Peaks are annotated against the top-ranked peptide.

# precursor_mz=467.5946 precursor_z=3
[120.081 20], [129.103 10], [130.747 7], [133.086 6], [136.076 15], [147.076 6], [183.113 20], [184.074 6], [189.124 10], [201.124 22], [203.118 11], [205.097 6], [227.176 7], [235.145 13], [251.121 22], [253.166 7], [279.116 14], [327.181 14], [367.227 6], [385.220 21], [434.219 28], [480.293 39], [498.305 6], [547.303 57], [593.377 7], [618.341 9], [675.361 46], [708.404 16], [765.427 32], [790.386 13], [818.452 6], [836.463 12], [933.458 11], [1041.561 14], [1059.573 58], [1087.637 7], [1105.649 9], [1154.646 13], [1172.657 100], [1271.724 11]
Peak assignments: 1172.66 y10 | 1059.57 y9 | 547.30 y4 | 675.36 y6 | 480.29 b4-H2O | 765.43 b7-H2O | 434.22 y3 | 201.12 a2 | 385.22 int(RLD) | 708.40 b6-H2O | 1041.56 y9-H2O | 1154.65 y10-H2O | 790.39 y7 | 836.46 b8-H2O | 1271.72 y11 | 618.34 y5 | 1105.65 b10-H2O | 593.38 b5-H2O | 147.08 y1 | 498.31 b4
Top hit: EVIRLDGAIRMQ
Probability: 99%
Modifications: none; Chemical formula: C59H105N19O18S; Mass error: +1.0 ppm; Matched intensity: 70%; Bond coverage: 10 of 11; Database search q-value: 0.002; Protein: 3-hydroxyacyl-CoA dehydrogenase type-2 (HSD17B10, Q99714); Position in protein: 249-260; Species: Homo sapiens

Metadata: In terms of species, the sample is from Homo sapiens. Digestion protocol: none (no protease). The measurements were made on Q Exactive HF.